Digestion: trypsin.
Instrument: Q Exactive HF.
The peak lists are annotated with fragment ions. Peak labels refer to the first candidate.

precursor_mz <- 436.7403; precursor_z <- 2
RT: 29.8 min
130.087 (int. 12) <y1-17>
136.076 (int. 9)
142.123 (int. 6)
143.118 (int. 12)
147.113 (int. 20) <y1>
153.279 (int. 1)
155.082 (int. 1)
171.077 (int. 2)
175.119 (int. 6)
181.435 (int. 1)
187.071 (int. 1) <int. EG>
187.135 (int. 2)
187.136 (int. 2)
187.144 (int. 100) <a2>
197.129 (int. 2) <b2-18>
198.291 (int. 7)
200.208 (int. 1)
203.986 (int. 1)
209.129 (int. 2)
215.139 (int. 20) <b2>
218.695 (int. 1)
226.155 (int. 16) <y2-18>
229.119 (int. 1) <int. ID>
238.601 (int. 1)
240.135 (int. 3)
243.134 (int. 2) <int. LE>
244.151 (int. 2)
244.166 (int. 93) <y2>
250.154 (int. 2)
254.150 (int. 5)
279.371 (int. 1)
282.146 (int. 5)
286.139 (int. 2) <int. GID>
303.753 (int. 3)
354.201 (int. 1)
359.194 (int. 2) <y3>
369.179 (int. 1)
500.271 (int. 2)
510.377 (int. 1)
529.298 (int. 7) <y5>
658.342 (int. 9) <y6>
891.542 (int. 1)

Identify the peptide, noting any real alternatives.
* TLEGIDPK, firm, 99%

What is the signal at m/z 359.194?
m/z 359.194: y3, the last 3 residues (DPK), charge 1+.

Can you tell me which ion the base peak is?
m/z 187.144 is assigned as a2, that is, the first 2 residues (TL), charge 1+, minus CO.